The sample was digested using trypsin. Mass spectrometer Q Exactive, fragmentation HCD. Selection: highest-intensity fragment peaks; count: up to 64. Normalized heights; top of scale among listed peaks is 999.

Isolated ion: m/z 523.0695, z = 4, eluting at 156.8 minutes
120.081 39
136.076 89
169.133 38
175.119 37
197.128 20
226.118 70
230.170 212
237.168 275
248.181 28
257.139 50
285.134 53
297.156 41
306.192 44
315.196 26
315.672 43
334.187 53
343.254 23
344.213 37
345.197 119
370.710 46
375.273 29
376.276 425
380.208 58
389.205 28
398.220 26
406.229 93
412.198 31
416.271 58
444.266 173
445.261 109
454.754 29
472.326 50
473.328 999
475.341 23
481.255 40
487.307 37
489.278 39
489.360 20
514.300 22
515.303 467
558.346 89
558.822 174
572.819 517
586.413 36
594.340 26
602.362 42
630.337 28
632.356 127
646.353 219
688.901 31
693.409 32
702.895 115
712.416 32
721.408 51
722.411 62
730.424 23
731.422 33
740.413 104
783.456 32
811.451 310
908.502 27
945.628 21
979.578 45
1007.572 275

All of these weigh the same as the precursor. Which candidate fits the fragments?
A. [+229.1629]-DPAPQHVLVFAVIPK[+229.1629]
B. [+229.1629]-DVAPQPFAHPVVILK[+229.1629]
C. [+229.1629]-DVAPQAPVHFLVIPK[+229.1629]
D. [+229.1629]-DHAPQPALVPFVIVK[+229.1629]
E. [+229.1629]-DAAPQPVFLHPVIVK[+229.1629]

Choice C ([+229.1629]-DVAPQAPVHFLVIPK[+229.1629]). Compare the matched b and y ions: 6 for A, 6 for B, 15 for C, 3 for D and 4 for E.

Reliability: almost certain
Identified fragments: Imm-F 120.081; internal PV-CO 169.133; internal PV 197.128; internal PQ 226.118; tag ion 230.170; y2²⁺ 237.168; internal HF-CO 257.139; internal HF 285.134; internal APQ 297.156; internal PVH 334.187; b1 345.197; y1 376.276; internal HFL 398.220; a2 416.271; b2 444.266; y2 473.328; internal PVHF 481.255; a3 487.307; b3 515.303; b9²⁺ 572.819; y3 586.413; b4-H2O 594.340; internal PQAPVH 630.337; b10²⁺ 646.353; internal PVHFLV 693.409; b11²⁺ 702.895; a5 712.416; b5 740.413; a6 783.456; b6 811.451; b7 908.502; y6 945.628; a8 979.578; b8 1007.572